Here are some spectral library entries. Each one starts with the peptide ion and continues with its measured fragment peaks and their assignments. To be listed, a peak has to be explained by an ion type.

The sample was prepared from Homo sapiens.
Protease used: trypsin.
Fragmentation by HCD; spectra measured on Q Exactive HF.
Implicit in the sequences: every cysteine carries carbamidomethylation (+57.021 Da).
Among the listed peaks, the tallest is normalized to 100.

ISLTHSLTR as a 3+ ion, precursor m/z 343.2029
74.061 9 Imm-T
86.097 100 Imm-L/I
110.072 15 Imm-H
158.092 1 y1-NH3
173.129 28 a2
175.119 10 y1
187.144 2 int(LT-CO)
197.128 2 int(LT-H2O)
201.123 12 b2
215.139 2 int(LT)
239.114 4 int(TH)
276.167 2 y2
298.170 5 y5-H2O^2
302.170 1 int(SLT)
307.174 17 y5^2
348.693 7 y6-H2O^2
357.699 14 y6^2
414.241 4 y7^2
448.752 6 y8-H2O^2
457.757 15 y8^2
476.284 22 y4
595.329 1 y5-H2O
613.342 14 y5
696.376 2 y6-H2O
714.389 17 y6
Conf.: 99%

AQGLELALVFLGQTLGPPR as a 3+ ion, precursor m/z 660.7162
143.118 4 int(GL-CO)
155.081 3 int(GP)
171.113 5 int(GL)
175.119 13 y1
183.076 9 b2-NH3
186.088 4 int(QG)
187.144 4 int(TL-CO)
200.103 14 b2
215.140 5 int(TL)
233.165 9 int(FL-CO)
243.133 4 int(LE)
257.125 9 b3
261.160 5 int(FL)
272.172 5 y2
299.171 5 int(QGL)
300.154 3 int(GLE)
351.215 4 y3-H2O
352.199 6 b4-H2O
369.226 44 y3
409.217 5 y4-NH3
413.240 4 int(GLEL)
426.246 65 y4
499.251 3 b5
539.332 27 y5
595.308 6 b6-NH3
612.336 7 b6
640.379 27 y6
666.352 4 b7-NH3
683.374 17 b7
768.443 19 y7
778.449 4 b8-H2O
796.458 22 b8
807.452 10 y8-H2O
808.440 11 y8-NH3
825.459 100 y8
877.520 3 b9-H2O
878.506 3 b9-NH3
895.526 20 b9
920.535 4 y9-H2O
938.543 28 y9
1042.597 7 b10
1067.602 5 y10-H2O
1068.593 5 y10-NH3
1085.612 31 y10
1184.683 7 y11
Conf.: 99%